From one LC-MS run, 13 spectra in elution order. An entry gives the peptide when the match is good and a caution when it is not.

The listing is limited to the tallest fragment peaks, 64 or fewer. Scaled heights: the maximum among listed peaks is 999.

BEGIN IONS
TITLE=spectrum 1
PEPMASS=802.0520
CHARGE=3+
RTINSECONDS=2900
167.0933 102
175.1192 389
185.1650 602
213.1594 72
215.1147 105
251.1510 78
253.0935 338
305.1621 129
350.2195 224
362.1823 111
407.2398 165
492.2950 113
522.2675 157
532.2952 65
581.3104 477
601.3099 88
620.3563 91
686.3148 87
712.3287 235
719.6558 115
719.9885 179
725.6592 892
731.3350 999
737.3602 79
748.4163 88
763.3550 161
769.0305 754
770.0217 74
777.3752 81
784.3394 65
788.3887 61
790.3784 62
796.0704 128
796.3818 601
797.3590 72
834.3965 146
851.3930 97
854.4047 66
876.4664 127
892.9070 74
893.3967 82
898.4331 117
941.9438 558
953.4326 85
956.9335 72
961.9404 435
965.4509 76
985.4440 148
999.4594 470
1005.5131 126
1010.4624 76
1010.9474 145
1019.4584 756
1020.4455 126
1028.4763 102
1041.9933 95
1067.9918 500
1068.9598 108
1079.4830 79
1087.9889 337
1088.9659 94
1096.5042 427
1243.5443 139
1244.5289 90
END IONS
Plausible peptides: {"VIH(+57.02)DSQNNYDREQQQGLFR": "65%", "(+57.02)-VIHDSQNNYDREQQQGLFR": "10%"}
Fragment assignments for the leading candidate: 175.1192 -> y1, 492.2950 -> y4, 620.3563 -> y5, 748.4163 -> y6, 876.4664 -> y7, 1005.5131 -> y8, 581.3104 -> y9 2+, 777.3752 -> y12 2+, 834.3965 -> y13 2+, 898.4331 -> y14 2+, 941.9438 -> y15 2+, 999.4594 -> y16 2+, 1096.5042 -> y17 2+, 731.3350 -> y17 3+, 769.0305 -> y18 3+, 213.1594 -> b2, 407.2398 -> b3, 522.2675 -> b4, 737.3602 -> b6, 851.3930 -> b7, 965.4509 -> b8, 1243.5443 -> b10, 892.9070 -> b14 2+, 956.9335 -> b15 2+, 985.4440 -> b16 2+, 1041.9933 -> b17 2+, 305.1621 -> y2-NH3, 1087.9889 -> y17-NH3 2+, 185.1650 -> a2, 796.3818 -> p-NH3 3+

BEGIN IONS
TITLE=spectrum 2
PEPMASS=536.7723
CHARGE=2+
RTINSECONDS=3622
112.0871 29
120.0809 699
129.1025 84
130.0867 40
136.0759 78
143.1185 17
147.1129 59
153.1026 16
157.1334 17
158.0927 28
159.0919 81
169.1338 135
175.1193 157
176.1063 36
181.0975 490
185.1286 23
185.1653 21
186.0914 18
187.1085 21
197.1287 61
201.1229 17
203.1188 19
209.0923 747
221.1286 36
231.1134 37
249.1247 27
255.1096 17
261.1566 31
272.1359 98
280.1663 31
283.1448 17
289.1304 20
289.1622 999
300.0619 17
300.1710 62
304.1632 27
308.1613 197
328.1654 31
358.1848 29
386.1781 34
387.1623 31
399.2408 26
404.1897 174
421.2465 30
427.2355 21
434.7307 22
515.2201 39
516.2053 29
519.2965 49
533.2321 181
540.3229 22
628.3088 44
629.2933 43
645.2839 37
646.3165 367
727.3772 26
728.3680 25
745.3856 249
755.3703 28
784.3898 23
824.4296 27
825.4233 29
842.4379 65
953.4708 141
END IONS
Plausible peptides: {"FTPVLENN(-17.03)R": "65%", "FTPVLEN(-17.03)NR": "10%"}
Fragment assignments for the leading candidate: 175.1193 -> y1, 272.1359 -> y2, 386.1781 -> y3, 515.2201 -> y4, 628.3088 -> y5, 727.3772 -> y6, 824.4296 -> y7, 249.1247 -> b2, 158.0927 -> y1-NH3, 255.1096 -> y2-NH3, 231.1134 -> b2-H2O, 328.1654 -> b3-H2O, 427.2355 -> b4-H2O, 540.3229 -> b5-H2O, 784.3898 -> b7-NH3, 221.1286 -> a2, 112.0871 -> imm. R-NH3, 120.0809 -> imm. F

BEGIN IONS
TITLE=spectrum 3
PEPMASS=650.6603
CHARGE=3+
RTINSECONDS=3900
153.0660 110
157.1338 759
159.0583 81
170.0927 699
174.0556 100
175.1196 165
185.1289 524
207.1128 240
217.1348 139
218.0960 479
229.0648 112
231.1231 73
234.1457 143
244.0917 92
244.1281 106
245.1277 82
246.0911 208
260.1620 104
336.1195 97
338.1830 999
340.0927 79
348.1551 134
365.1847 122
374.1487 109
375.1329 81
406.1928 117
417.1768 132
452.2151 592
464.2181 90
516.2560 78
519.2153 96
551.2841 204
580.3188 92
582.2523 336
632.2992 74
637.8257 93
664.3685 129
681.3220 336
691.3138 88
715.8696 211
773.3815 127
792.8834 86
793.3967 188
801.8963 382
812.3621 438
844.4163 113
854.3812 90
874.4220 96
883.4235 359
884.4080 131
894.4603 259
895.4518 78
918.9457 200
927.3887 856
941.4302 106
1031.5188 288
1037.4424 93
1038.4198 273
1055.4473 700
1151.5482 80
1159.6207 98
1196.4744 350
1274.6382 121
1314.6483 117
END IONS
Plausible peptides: {"IAYGDGVDKHTELVSW(+31.99)K": "90%"}
Precursor mass error: +3.1 ppm | Order not fixed by the main ion series: G6-V7, T11-E12, W16-K17
Fragment assignments: 365.1847 -> y2, 452.2151 -> y3, 551.2841 -> y4, 664.3685 -> y5, 894.4603 -> y7, 1031.5188 -> y8, 516.2560 -> y8 2+, 1159.6207 -> y9, 580.3188 -> y9 2+, 1274.6382 -> y10, 637.8257 -> y10 2+, 715.8696 -> y12 2+, 773.3815 -> y13 2+, 801.8963 -> y14 2+, 883.4235 -> y15 2+, 918.9457 -> y16 2+, 185.1289 -> b2, 348.1551 -> y2-NH3, 218.0960 -> y3-NH3 2+, 792.8834 -> y14-H2O 2+, 874.4220 -> y15-H2O 2+, 157.1338 -> a2, 336.1195 -> internal YGD

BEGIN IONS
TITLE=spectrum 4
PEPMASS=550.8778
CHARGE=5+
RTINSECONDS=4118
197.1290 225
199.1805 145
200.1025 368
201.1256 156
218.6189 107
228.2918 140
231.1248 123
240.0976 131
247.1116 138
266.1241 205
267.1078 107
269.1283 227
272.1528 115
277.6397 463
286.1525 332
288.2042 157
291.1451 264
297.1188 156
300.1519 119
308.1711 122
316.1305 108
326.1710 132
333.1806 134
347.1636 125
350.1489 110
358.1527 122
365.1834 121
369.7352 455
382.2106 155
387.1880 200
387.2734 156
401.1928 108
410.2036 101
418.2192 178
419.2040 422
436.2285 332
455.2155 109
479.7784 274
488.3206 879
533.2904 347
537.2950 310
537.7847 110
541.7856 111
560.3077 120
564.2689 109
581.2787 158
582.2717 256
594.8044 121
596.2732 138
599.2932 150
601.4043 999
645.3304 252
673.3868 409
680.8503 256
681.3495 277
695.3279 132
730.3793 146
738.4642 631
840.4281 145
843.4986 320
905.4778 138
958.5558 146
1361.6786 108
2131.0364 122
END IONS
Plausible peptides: {"(+42.01)-KHQYPVEEHTVATDDGYHLTVLR": "90%"}
Precursor mass error: +2.4 ppm | Order not fixed by the main ion series: K1-H2, P5-T10, G16-Y17, L22-R23
Fragment assignments: 288.2042 -> y2, 387.2734 -> y3, 488.3206 -> y4, 601.4043 -> y5, 738.4642 -> y6, 369.7352 -> y6 2+, 958.5558 -> y8, 479.7784 -> y8 2+, 537.2950 -> y9 2+, 594.8044 -> y10 2+, 645.3304 -> y11 2+, 680.8503 -> y12 2+, 730.3793 -> y13 2+, 308.1711 -> b2, 436.2285 -> b3, 218.6189 -> b3 2+, 599.2932 -> b4, 300.1519 -> b4 2+, 840.4281 -> y15-H2O 2+, 291.1451 -> b2-NH3, 418.2192 -> b3-H2O, 419.2040 -> b3-NH3, 581.2787 -> b4-H2O, 582.2717 -> b4-NH3, 197.1290 -> internal PV, 201.1256 -> internal TV, 266.1241 -> internal HQ, 267.1078 -> internal EH, 326.1710 -> internal PVE, 358.1527 -> internal GYH, 387.1880 -> internal VATD, 455.2155 -> internal PVEE, 681.3495 -> y12 2+ isotope

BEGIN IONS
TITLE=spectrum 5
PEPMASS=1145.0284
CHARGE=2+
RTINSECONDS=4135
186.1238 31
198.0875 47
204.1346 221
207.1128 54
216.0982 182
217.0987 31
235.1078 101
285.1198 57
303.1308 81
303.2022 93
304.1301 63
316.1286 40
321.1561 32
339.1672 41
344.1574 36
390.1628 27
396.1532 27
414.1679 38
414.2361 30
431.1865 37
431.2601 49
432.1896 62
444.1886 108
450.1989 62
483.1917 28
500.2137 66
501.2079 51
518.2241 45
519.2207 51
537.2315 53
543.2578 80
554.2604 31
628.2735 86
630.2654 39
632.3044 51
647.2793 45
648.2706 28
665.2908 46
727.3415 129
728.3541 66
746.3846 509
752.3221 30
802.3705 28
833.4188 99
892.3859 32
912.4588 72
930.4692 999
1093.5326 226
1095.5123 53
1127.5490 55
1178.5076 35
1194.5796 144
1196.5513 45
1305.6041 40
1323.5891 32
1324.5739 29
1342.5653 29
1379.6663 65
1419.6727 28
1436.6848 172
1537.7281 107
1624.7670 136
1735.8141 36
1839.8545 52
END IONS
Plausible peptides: {"FSSQSQSTGGQTYPSPW(+31.99)QVGK": "90%"}
Precursor mass error: +3.4 ppm | Order not fixed by the main ion series: F1-S2, S3-Q4, G10-Q11, P16-W17, G20-K21
Fragment assignments: 204.1346 -> y2, 303.2022 -> y3, 431.2601 -> y4, 746.3846 -> y6, 833.4188 -> y7, 930.4692 -> y8, 1093.5326 -> y9, 1194.5796 -> y10, 1379.6663 -> y12, 1436.6848 -> y13, 1537.7281 -> y14, 1624.7670 -> y15, 1839.8545 -> y17, 235.1078 -> b2, 450.1989 -> b4, 537.2315 -> b5, 665.2908 -> b6, 752.3221 -> b7, 186.1238 -> y2-H2O, 414.2361 -> y4-NH3, 632.3044 -> y5-NH3, 912.4588 -> y8-H2O, 1305.6041 -> y11-NH3, 217.0987 -> b2-H2O, 304.1301 -> b3-H2O, 432.1896 -> b4-H2O, 519.2207 -> b5-H2O, 647.2793 -> b6-H2O, 892.3859 -> b9-H2O, 1178.5076 -> b12-H2O, 1342.5653 -> b13-NH3, 207.1128 -> a2, 198.0875 -> internal SQ-H2O, 216.0982 -> internal SQ, 285.1198 -> internal SSQ-H2O, 303.1308 -> internal SSQ, 316.1286 -> internal PW(+31.99), 344.1574 -> internal QSQ, 390.1628 -> internal SSQS, 431.1865 -> internal SQSQ, 444.1886 -> internal PW(+31.99)Q, 500.2137 -> internal PSPW(+31.99), 543.2578 -> internal PW(+31.99)QV, 628.2735 -> internal PSPW(+31.99)Q, 727.3415 -> internal PSPW(+31.99)QV

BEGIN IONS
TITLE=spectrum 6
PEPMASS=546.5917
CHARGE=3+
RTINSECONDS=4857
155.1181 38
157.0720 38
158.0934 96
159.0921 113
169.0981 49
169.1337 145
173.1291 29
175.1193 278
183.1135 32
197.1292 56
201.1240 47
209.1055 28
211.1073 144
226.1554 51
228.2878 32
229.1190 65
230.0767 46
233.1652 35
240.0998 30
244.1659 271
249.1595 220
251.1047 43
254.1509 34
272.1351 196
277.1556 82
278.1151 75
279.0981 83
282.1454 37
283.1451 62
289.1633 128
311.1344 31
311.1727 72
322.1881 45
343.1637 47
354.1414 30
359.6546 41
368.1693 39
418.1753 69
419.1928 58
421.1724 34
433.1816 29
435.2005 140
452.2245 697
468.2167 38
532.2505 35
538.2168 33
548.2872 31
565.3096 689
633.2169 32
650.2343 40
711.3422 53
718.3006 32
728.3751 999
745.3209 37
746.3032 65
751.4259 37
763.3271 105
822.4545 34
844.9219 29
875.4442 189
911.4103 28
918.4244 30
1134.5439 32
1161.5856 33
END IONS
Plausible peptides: {"(+43.01)-YDNDVLFYIYNR": "25%"}
Fragment assignments: 175.1193 -> y1, 289.1633 -> y2, 452.2245 -> y3, 565.3096 -> y4, 728.3751 -> y5, 875.4442 -> y6, 763.3271 -> b6, 158.0934 -> y1-NH3, 272.1351 -> y2-NH3, 435.2005 -> y3-NH3, 548.2872 -> y4-NH3, 711.3422 -> y5-NH3, 633.2169 -> b5-NH3, 745.3209 -> b6-H2O, 746.3032 -> b6-NH3, 230.0767 -> internal DN, 249.1595 -> internal YI-CO, 277.1556 -> internal YI, 278.1151 -> internal YN

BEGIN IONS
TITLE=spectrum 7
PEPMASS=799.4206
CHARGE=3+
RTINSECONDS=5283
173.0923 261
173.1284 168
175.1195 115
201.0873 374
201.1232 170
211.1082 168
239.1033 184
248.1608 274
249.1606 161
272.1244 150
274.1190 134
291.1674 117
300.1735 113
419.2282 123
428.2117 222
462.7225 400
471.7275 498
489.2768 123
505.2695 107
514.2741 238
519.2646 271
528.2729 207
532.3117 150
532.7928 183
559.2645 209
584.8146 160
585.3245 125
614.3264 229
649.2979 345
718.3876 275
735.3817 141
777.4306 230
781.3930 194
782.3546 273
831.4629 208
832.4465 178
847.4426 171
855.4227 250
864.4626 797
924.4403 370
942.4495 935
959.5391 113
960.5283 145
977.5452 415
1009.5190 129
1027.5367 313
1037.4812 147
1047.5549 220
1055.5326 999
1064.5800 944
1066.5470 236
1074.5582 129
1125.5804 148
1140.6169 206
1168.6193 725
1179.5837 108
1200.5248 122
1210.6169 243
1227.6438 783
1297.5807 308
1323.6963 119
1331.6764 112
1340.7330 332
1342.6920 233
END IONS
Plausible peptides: {"AEAMRPAQSILYSLSTK(+42.01)QMTK": "80%", "AEAMRPAQSILYSLSTKQMTK(+42.01)": "5%"}
Fragment assignments for the leading candidate: 248.1608 -> y2, 201.0873 -> b2, 272.1244 -> b3, 559.2645 -> b5, 855.4227 -> b8, 428.2117 -> b8 2+, 942.4495 -> b9, 471.7275 -> b9 2+, 1055.5326 -> b10, 528.2729 -> b10 2+, 1168.6193 -> b11, 584.8146 -> b11 2+, 1331.6764 -> b12, 1009.5190 -> b18 2+, 1125.5804 -> b20 2+, 847.4426 -> y7-H2O, 960.5283 -> y8-H2O, 1047.5549 -> y9-H2O, 1210.6169 -> y10-H2O, 1323.6963 -> y11-H2O, 924.4403 -> b9-H2O, 462.7225 -> b9-H2O 2+, 519.2646 -> b10-H2O 2+, 173.0923 -> a2, 1027.5367 -> a10, 1140.6169 -> a11, 173.1284 -> internal SI-CO, 201.1232 -> internal SI

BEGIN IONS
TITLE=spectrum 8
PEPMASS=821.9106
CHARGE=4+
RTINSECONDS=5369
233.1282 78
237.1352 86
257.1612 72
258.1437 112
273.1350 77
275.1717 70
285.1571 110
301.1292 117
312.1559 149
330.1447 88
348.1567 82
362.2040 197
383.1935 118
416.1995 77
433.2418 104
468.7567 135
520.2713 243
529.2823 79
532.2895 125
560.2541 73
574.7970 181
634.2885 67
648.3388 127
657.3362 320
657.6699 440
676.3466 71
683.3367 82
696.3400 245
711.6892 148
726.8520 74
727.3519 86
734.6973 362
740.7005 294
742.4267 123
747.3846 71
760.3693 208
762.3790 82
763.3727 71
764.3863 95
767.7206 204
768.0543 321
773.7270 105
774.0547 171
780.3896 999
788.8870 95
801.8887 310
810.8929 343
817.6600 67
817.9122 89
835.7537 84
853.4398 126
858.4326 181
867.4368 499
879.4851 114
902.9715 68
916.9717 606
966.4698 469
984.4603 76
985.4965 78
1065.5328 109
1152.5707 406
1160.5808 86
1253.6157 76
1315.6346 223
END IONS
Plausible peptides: {"FRVEPLH(+57.02)PDQDQTLVHYSVWPYSASQK": "60%", "FRVEPLHPD(+57.02)QDQTLVHYSVWPYSASQK": "10%"}
Fragment assignments for the leading candidate: 275.1717 -> y2, 362.2040 -> y3, 433.2418 -> y4, 520.2713 -> y5, 683.3367 -> y6, 780.3896 -> y7, 966.4698 -> y8, 1065.5328 -> y9, 1152.5707 -> y10, 1315.6346 -> y11, 726.8520 -> y12 2+, 532.2895 -> b4, 742.4267 -> b6, 468.7567 -> b7 2+, 574.7970 -> b9 2+, 696.3400 -> b11 2+, 760.3693 -> b12 2+, 810.8929 -> b13 2+, 867.4368 -> b14 2+, 916.9717 -> b15 2+, 985.4965 -> b16 2+, 657.3362 -> b16 3+, 711.6892 -> b17 3+, 740.7005 -> b18 3+, 773.7270 -> b19 3+, 835.7537 -> b20 3+, 257.1612 -> y2-H2O, 258.1437 -> y2-NH3, 762.3790 -> y7-H2O, 801.8887 -> b13-H2O 2+, 858.4326 -> b14-H2O 2+, 817.6600 -> p-NH3 4+, 237.1352 -> internal VH, 273.1350 -> internal HY-CO, 301.1292 -> internal HY, 330.1447 -> internal PYS-H2O, 348.1567 -> internal PYS, 634.2885 -> internal PYSASQ, 657.6699 -> b16 3+ isotope, 727.3519 -> y12 2+ isotope, 774.0547 -> b19 3+ isotope, 817.9122 -> p-NH3 4+ isotope

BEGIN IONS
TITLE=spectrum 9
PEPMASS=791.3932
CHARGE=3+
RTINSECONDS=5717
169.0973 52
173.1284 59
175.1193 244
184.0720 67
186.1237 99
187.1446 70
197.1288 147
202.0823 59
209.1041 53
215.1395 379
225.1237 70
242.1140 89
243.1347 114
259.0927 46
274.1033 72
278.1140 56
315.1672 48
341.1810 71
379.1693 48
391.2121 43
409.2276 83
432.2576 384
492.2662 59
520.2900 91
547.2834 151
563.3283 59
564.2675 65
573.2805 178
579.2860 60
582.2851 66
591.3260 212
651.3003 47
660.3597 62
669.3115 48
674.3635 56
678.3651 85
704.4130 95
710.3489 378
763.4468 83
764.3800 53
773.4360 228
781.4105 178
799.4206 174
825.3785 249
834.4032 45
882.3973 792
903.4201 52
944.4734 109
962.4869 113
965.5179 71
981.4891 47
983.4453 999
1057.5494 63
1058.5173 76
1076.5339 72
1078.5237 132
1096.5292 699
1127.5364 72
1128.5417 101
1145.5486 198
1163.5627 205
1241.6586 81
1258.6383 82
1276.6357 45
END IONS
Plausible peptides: {"ELEEK(+57.02)LYNSILTGDYDSAVR": "65%"}
Fragment assignments: 175.1193 -> y1, 432.2576 -> y4, 547.2834 -> y5, 710.3489 -> y6, 825.3785 -> y7, 882.3973 -> y8, 983.4453 -> y9, 1096.5292 -> y10, 243.1347 -> b2, 799.4206 -> b6, 962.4869 -> b7, 1076.5339 -> b8, 1163.5627 -> b9, 582.2851 -> b9 2+, 1276.6357 -> b10, 1078.5237 -> y10-H2O, 225.1237 -> b2-H2O, 669.3115 -> b5-NH3, 781.4105 -> b6-H2O, 391.2121 -> b6-H2O 2+, 944.4734 -> b7-H2O, 1058.5173 -> b8-H2O, 1145.5486 -> b9-H2O, 573.2805 -> b9-H2O 2+, 1258.6383 -> b10-H2O, 215.1395 -> a2, 184.0720 -> internal NS-H2O, 202.0823 -> internal NS, 259.0927 -> internal EE, 274.1033 -> internal TGD, 278.1140 -> internal YN, 315.1672 -> internal EK(+57.02)

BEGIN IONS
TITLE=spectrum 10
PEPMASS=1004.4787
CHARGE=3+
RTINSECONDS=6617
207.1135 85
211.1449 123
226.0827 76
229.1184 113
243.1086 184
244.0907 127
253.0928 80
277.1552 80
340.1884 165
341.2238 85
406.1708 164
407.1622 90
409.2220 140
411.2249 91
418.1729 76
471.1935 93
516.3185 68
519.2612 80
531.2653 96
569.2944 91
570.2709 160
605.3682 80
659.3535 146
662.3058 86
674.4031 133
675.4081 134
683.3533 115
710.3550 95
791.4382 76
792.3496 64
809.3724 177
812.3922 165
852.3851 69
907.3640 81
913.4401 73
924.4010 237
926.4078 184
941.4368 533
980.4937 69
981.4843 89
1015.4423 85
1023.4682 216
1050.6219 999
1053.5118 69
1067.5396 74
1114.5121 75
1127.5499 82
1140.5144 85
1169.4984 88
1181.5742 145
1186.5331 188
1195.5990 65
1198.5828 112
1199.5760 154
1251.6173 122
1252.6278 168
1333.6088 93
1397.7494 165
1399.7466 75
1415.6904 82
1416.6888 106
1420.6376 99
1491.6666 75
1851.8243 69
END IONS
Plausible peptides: {"LLNIKN(-17.03)DEEEPLEASFYVDFMNNQR": "30%", "LLN(-17.03)IKNDEEEPLEASFYVDFMNNQR": "5%"}
Fragment assignments for the leading candidate: 531.2653 -> y4, 662.3058 -> y5, 809.3724 -> y6, 924.4010 -> y7, 1023.4682 -> y8, 1186.5331 -> y9, 1333.6088 -> y10, 1420.6376 -> y11, 1491.6666 -> y12, 341.2238 -> b3, 1181.5742 -> b10, 913.4401 -> b16 2+, 792.3496 -> y6-NH3, 907.3640 -> y7-NH3, 1169.4984 -> y9-NH3, 340.1884 -> internal EPL, 411.2249 -> internal PLEA

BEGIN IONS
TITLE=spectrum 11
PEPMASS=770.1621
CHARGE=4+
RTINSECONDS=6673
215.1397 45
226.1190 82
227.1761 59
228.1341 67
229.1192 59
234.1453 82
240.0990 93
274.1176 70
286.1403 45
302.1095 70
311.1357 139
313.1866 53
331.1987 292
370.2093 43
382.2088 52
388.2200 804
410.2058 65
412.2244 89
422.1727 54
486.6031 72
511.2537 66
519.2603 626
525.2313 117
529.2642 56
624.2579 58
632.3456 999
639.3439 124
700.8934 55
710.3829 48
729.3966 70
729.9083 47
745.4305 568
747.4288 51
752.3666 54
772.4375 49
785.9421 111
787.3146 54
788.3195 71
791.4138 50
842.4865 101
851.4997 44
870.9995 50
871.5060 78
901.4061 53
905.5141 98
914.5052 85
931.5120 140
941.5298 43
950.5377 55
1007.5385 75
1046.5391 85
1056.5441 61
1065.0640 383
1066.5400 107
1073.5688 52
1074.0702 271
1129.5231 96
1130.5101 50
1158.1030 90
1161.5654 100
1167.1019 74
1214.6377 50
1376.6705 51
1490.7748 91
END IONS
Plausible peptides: no reliable match

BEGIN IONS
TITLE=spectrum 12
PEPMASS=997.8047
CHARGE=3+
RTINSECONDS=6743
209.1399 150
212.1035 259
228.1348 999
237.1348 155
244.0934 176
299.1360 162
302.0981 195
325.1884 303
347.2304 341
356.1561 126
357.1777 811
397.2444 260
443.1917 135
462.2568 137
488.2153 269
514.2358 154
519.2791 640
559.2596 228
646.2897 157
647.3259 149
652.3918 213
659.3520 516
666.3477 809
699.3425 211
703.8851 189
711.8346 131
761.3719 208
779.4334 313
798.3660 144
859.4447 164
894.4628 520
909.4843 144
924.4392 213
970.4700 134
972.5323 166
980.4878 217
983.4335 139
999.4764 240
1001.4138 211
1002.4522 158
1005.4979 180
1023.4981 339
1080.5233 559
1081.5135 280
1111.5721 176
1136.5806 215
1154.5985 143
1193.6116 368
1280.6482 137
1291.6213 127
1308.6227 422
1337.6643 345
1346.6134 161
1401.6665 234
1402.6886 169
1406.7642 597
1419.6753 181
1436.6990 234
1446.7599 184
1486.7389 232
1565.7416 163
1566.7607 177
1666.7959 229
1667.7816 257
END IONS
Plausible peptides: {"NIEMASGPNSPVQTEQDIE(+57.02)DIFGDSLK": "50%", "NIEMASGPNSPVQTEQD(+57.02)IEDIFGDSLK": "20%"}
Fragment assignments for the leading candidate: 347.2304 -> y3, 462.2568 -> y4, 519.2791 -> y5, 666.3477 -> y6, 779.4334 -> y7, 894.4628 -> y8, 1080.5233 -> y9, 1193.6116 -> y10, 1308.6227 -> y11, 1436.6990 -> y12, 1565.7416 -> y13, 1666.7959 -> y14, 228.1348 -> b2, 357.1777 -> b3, 488.2153 -> b4, 559.2596 -> b5, 646.2897 -> b6, 1291.6213 -> y11-NH3, 1419.6753 -> y12-NH3, 983.4335 -> b10-H2O, 212.1035 -> internal PN, 244.0934 -> internal QD, 299.1360 -> internal PNS, 302.0981 -> internal E(+57.02)D, 325.1884 -> internal PVQ, 356.1561 -> internal SGPN

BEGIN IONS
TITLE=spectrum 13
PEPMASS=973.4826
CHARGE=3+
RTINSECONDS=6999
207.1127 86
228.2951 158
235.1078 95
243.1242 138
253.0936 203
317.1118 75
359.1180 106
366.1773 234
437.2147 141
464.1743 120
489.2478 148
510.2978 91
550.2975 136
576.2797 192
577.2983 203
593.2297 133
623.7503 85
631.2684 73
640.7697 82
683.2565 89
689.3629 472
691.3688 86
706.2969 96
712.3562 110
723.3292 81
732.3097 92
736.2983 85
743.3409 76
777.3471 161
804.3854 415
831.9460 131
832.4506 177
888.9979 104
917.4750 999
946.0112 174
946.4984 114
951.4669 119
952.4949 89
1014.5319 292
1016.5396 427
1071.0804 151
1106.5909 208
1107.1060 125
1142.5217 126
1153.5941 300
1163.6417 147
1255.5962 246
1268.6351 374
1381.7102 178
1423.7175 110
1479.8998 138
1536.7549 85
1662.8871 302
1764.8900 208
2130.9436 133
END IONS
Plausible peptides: {"FSNDEIALHDLPAIIDHVLDISGQER at M+1": "40%"}
Fragment assignments: 489.2478 -> y4, 576.2797 -> y5, 689.3629 -> y6, 804.3854 -> y7, 917.4750 -> y8, 1016.5396 -> y9, 1153.5941 -> y10, 577.2983 -> y10 2+, 1268.6351 -> y11, 1381.7102 -> y12, 691.3688 -> y12 2+, 1662.8871 -> y15, 831.9460 -> y15 2+, 946.0112 -> y17 2+, 1014.5319 -> y18 2+, 1071.0804 -> y19 2+, 1106.5909 -> y20 2+, 235.1078 -> b2, 464.1743 -> b4, 593.2297 -> b5, 706.2969 -> b6, 777.3471 -> b7, 1142.5217 -> b10, 1255.5962 -> b11, 712.3562 -> b13 2+, 1536.7549 -> b14, 1764.8900 -> b16, 951.4669 -> b17 2+, 207.1127 -> a2, 253.0936 -> internal HD, 317.1118 -> internal SND, 359.1180 -> internal NDE, 366.1773 -> internal LHD, 437.2147 -> internal ALHD, 510.2978 -> internal PAIID, 832.4506 -> y15 2+ isotope

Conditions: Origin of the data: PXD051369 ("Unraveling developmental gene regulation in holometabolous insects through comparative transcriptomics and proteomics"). The sample was obtained from Bombyx mori. Experimental condition: material: whole animal; time: egg, freshly laid (white); stage: egg. Proteins were digested with trypsin. Fragmentation: HCD; instrument: Orbitrap Exploris 480.